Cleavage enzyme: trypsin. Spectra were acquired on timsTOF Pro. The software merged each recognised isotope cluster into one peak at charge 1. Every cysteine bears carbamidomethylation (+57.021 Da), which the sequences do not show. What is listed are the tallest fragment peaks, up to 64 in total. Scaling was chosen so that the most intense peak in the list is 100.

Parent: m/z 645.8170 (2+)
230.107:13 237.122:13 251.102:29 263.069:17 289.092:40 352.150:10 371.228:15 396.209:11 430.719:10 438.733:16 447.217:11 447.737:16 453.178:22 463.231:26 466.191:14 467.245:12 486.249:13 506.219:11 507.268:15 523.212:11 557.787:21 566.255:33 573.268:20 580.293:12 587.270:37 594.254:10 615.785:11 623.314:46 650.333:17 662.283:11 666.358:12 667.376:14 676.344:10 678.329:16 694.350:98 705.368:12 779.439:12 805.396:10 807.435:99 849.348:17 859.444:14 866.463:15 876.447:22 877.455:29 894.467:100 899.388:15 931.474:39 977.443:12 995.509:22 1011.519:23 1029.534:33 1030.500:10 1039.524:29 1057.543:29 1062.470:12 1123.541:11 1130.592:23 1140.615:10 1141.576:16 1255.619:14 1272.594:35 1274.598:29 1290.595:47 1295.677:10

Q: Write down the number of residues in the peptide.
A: It has 11 residues.

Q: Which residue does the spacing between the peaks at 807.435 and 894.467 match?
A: The step is 87.032; serine (S) has residue mass 87.032 and matches it.

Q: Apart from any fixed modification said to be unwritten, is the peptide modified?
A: No reportable modification.

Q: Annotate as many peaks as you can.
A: 371.23 (b3) | 623.31 (b5) | 694.35 (b6) | 807.44 (b7) | 894.47 (b8) | 447.74 (b8++) | 466.19 (y4-H2O) | 676.34 (b6-H2O) | 438.73 (b8-H2O++) | 1039.52 (b9-H2O) | 666.36 (a6) | 779.44 (a7) | 352.15 (internal SYT)

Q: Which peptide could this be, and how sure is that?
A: KIEDHAISYTN - confident, 99%

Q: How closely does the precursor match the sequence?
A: The computed m/z is 645.8199; the error is therefore -4.4 ppm.

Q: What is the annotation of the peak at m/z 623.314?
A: The peak at m/z 623.314 belongs to b5, i.e. the first 5 residues (KIEDH), charge 1+.

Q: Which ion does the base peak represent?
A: The peak at m/z 894.467 belongs to b8, i.e. the first 8 residues (KIEDHAIS), charge 1+.

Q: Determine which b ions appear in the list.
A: b3, b5, b6, b7 and b8.